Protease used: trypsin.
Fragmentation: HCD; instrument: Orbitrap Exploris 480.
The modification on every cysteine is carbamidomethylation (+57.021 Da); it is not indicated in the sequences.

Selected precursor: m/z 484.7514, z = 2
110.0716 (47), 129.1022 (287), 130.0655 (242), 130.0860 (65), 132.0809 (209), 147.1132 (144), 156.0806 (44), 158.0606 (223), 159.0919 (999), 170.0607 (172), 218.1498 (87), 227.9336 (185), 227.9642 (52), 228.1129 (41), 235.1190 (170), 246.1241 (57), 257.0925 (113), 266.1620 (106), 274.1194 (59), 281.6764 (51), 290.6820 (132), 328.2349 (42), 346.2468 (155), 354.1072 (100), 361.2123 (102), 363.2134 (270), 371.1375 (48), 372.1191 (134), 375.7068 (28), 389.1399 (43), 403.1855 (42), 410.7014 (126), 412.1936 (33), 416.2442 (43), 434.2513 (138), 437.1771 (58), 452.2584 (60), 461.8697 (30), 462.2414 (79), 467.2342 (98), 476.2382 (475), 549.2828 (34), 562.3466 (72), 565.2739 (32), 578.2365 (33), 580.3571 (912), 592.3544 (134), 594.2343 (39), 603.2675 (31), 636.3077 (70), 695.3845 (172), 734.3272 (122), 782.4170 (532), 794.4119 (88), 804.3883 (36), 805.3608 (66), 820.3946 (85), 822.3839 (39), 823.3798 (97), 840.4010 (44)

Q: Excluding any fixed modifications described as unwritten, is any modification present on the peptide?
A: No modifications to list.

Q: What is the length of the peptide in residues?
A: 8 residues long.

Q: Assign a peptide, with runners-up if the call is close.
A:
  WSDPHKAK | 99%

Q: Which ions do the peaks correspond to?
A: 147.1132 is y(1), 218.1498 is y(2), 346.2468 is y(3), 580.3571 is y(5), 290.6820 is y(5)^2+, 695.3845 is y(6), 782.4170 is y(7), 274.1194 is b(2), 822.3839 is b(7), 129.1022 is y(1)-H2O, 130.0860 is y(1)-NH3, 328.2349 is y(3)-H2O, 371.1375 is b(3)-H2O, 734.3272 is b(6)-NH3, 804.3883 is b(7)-H2O, 805.3608 is b(7)-NH3, 403.1855 is b(7)-NH3^2+, 246.1241 is a(2), 476.2382 is precursor-NH3^2+, 235.1190 is internal PH, 266.1620 is internal HK, 363.2134 is internal PHK, 434.2513 is internal PHKA, 437.1771 is internal SDPH, 110.0716 is immonium H, 159.0919 is immonium W

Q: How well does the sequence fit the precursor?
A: Compared with the calculated m/z (484.7511), the error amounts to +0.7 ppm.

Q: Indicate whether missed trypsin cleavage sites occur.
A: 1, after K6.